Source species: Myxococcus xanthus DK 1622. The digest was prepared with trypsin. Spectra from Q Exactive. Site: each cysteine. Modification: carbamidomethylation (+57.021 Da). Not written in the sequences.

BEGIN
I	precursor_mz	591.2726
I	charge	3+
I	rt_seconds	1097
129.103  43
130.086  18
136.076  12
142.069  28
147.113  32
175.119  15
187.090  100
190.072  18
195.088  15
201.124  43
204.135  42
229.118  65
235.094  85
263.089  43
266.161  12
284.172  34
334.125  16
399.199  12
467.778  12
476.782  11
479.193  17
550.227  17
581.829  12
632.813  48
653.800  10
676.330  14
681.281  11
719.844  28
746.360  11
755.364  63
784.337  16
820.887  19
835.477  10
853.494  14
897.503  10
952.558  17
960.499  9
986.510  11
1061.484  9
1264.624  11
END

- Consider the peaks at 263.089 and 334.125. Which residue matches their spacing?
  gap=71.036; residue=alanine (A); residue mass=71.037

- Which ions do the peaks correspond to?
  y_1 (147.11); y_2 (204.14); y_4 (479.19); y_5 (550.23); y_7 (784.34); y_11 (1264.62); y_11++ (632.81); y_12++ (676.33); y_13++ (719.84); y_14++ (755.36); y_15++ (820.89); b_2 (263.09); b_3 (334.13); y_1-H2O (129.10); y_1-NH3 (130.09); y_14-H2O++ (746.36); a_2 (235.09)

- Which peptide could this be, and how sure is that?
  {"MMASSPINRPHACDGK": "very high"}